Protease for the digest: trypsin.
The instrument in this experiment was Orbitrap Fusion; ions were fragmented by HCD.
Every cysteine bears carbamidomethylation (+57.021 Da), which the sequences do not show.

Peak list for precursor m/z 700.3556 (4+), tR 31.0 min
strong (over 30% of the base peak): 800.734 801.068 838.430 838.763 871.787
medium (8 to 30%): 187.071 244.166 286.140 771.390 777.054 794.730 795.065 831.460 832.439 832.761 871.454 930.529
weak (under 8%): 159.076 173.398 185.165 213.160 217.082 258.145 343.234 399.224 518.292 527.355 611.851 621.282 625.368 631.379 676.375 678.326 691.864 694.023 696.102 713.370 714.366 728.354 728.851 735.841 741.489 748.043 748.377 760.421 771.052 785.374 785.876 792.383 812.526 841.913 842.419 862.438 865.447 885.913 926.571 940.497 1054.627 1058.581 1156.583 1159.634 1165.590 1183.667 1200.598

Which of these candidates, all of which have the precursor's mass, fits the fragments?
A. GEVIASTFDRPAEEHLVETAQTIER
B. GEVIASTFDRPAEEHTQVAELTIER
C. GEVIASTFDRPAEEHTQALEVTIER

B, that is, GEVIASTFDRPAEEHTQVAELTIER. Matched b and y ion counts: 14 for A, 19 for B and 16 for C.

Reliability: 99%
What each peak is:
m/z 518.292: y4
m/z 631.379: y5
m/z 760.421: y6
m/z 831.460: y7
m/z 930.529: y8
m/z 1058.581: y9
m/z 1159.634: y10
m/z 713.370: y12 2+
m/z 714.366: y18 3+
m/z 748.043: y19 3+
m/z 777.054: y20 3+
m/z 1200.598: y21 2+
m/z 800.734: y21 3+
m/z 838.430: y22 3+
m/z 871.454: y23 3+
m/z 187.071: b2
m/z 286.140: b3
m/z 399.224: b4
m/z 794.730: b22 3+
m/z 159.076: a2
m/z 258.145: a3
m/z 696.102: precursor-NH3 4+
m/z 185.165: int. VI-CO
m/z 213.160: int. VI
m/z 748.377: y19 3+ isotope
m/z 795.065: b22 3+ isotope
m/z 801.068: y21 3+ isotope
m/z 838.763: y22 3+ isotope
m/z 871.787: y23 3+ isotope
Further peaks fit a co-eluting peptide: SEEGANATLALVPK, 2+, precursor 700.37. Ions: b2 217.082, y2 244.166, y3 343.234, y5 527.355, y7 741.489, y8 812.526, y9 926.571, y11 1054.627, b12 1156.583, y12 1183.667